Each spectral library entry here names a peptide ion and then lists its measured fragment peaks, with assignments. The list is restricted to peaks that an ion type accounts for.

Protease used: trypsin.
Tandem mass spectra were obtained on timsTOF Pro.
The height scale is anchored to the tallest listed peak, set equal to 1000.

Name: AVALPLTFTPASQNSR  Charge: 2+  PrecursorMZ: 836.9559
242.1480 82 b3,
312.1886 37 internal PLT,
327.2388 74 a4,
355.2313 57 b4,
452.2854 22 b5,
459.2572 15 internal PLTF,
560.3054 64 internal PLTFT,
591.2820 11 y5,
662.3221 15 y6,
666.4169 25 b7,
716.3857 100 y13++,
742.3456 16 y7-NH3,
759.3723 499 y7,
795.4695 12 b8-H2O,
813.4817 14 b8,
860.4201 164 y8,
914.5308 20 b9,
1007.4861 241 y9,
1108.5345 232 y10,
1221.6187 54 y11,
1300.6606 140 y12-H2O,
1318.6727 1000 y12,
1431.7588 124 y13,
1672.8984 34 prec
Assignment confidence: secure, 99%